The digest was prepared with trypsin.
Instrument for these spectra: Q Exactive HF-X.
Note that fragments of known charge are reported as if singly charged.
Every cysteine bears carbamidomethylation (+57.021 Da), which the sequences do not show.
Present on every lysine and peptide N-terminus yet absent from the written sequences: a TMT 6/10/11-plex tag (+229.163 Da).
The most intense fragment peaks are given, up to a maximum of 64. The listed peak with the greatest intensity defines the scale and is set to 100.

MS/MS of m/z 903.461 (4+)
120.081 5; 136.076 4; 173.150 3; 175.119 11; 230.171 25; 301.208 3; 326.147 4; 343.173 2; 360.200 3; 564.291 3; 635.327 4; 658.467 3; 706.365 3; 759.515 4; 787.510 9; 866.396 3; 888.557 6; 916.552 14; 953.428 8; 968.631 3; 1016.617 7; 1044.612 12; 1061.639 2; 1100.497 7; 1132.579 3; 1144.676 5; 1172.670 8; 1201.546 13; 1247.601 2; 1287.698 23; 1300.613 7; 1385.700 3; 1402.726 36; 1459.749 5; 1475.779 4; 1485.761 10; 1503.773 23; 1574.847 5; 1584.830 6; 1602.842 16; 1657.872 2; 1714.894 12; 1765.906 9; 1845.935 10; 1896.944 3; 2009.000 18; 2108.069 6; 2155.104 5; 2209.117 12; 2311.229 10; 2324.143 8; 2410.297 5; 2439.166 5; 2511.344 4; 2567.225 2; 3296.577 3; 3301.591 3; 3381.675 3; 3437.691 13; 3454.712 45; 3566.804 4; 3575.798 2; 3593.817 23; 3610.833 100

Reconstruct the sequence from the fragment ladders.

The precursor's neutral mass is 3609.815 Da, given m/z 903.461 and charge 4+.

y ladder from the C-terminus, baseline water + proton = 19.018:
y1 175.119: +156.101 = R
y3 360.200: +185.081 = perhaps A + N, or G + Q (order unknown)
y5 564.291: +204.091 = perhaps F + G (order unknown)
y6 635.327: +71.036 = A
y7 706.365: +71.038 = A
y8 866.396: +160.031 = C(+57.02)
y9 953.428: +87.032 = S
y10 1100.497: +147.069 = F
y11 1201.546: +101.049 = T
y12 1300.613: +99.067 = V
y13 1657.872: +357.259 = K(+229.16)
y14 1714.894: +57.022 = G
y15 1845.935: +131.041 = M
y16 2009.000: +163.065 = Y
y17 2108.069: +99.069 = V
y18 2209.117: +101.048 = T
y19 2324.143: +115.026 = D
y20 2439.166: +115.023 = D
y21 2567.225: +128.059 = Q
Spacing between the final y ion and MH+: 1043.60 = a stretch that the mass alone does not identify

Here is the b series, read from the N-terminus and starting from a proton (1.007):
b1 301.208: +300.201 = A with the terminal +229.16
b2 658.467: +357.259 = K(+229.16)
b3 787.510: +129.043 = E
b4 916.552: +129.042 = E
b5 1044.612: +128.060 = Q
b6 1172.670: +128.058 = Q
b7 1287.698: +115.028 = D
b8 1402.726: +115.028 = D
b9 1503.773: +101.047 = T
b10 1602.842: +99.069 = V
b11 1765.906: +163.064 = Y
b12 1896.944: +131.038 = M
b14 2311.229: +414.285 = perhaps G + K(+229.16) (order unknown)
b15 2410.297: +99.068 = V
b16 2511.344: +101.047 = T

Partial sequence: AKEEQQDDTVYMGKVTFSCAA[204.091][185.081]R.

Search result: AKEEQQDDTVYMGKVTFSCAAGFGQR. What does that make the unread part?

The gap of 204.091 is GF, calculated 204.090.
The gap of 185.081 is GQ, calculated 185.080.
The peptide's calculated mass is 3609.816 Da.

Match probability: 99%
Marked peaks:
m/z 175.119: y1 +R
m/z 360.200: y3 +GQ
m/z 564.291: y5 +GF
m/z 635.327: y6 +A
m/z 706.365: y7 +A
m/z 866.396: y8 +C
m/z 953.428: y9 +S
m/z 1100.497: y10 +F
m/z 1201.546: y11 +T
m/z 1300.613: y12 +V
m/z 1657.872: y13 +K
m/z 1714.894: y14 +G
m/z 1845.935: y15 +M
m/z 2009.000: y16 +Y
m/z 2108.069: y17 +V
m/z 2209.117: y18 +T
m/z 2324.143: y19 +D
m/z 2439.166: y20 +D
m/z 2567.225: y21 +Q
m/z 301.208: b1 +A
m/z 658.467: b2 +K
m/z 787.510: b3 +E
m/z 916.552: b4 +E
m/z 1044.612: b5 +Q
m/z 1172.670: b6 +Q
m/z 1287.698: b7 +D
m/z 1402.726: b8 +D
m/z 1503.773: b9 +T
m/z 1602.842: b10 +V
m/z 1765.906: b11 +Y
m/z 1896.944: b12 +M
m/z 2311.229: b14 +GK
m/z 2410.297: b15 +V
m/z 2511.344: b16 +T
m/z 343.173: y3-NH3
m/z 1385.700: b8-NH3
m/z 1485.761: b9-H2O
m/z 1584.830: b10-H2O
m/z 759.515: a3
m/z 888.557: a4
m/z 1016.617: a5
m/z 1144.676: a6
m/z 1475.779: a9
m/z 1574.847: a10
m/z 3610.833: parent
m/z 120.081: F immonium
m/z 136.076: Y immonium
m/z 230.171: cleaved tag